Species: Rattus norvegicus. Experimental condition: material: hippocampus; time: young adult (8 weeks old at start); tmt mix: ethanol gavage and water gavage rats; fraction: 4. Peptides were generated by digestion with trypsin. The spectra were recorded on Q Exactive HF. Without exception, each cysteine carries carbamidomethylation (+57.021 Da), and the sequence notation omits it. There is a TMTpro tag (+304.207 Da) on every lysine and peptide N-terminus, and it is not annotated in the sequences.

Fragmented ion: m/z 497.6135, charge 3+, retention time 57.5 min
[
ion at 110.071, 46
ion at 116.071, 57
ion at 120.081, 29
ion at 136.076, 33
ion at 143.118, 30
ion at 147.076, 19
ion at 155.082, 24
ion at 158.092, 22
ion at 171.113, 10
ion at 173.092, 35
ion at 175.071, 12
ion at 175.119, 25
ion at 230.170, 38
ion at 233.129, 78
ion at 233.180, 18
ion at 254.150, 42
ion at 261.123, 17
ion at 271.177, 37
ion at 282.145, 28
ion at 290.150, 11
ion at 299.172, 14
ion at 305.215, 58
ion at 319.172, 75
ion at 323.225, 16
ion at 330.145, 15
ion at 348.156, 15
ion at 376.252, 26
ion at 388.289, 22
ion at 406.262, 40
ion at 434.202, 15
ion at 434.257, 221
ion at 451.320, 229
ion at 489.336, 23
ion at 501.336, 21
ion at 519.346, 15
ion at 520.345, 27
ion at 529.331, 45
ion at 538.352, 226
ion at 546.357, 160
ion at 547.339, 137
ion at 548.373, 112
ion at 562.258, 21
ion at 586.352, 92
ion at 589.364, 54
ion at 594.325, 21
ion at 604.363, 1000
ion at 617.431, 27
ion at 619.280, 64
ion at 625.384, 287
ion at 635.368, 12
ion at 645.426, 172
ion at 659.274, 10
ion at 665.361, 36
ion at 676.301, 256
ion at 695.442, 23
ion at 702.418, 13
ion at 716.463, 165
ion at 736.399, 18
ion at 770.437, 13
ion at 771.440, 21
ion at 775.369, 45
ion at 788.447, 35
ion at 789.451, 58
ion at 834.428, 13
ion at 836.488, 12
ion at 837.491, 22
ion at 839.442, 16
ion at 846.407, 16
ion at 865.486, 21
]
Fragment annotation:
y8	676.301
b4	645.426
b5	716.463
b3	546.357
y3	319.172
y7	619.280
intact tag	305.215
y9	775.369
a4	617.431
b1	376.252
y1	175.119
b2	489.336
y1-NH3	158.092
y6	562.258
y10	846.407
y8-NH3++	330.145
y4	434.202
y8-NH3	659.274
Likeliest peptide: ALGVAVGGGADGSR [99%]
Mods: only the fixed ones; Monoisotopic mass: 1489.8173 Da; Intensity explained: 26%; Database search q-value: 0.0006; Source protein: Syntaxin-18 (Stx18, Q68FW4); Taxon: Rattus norvegicus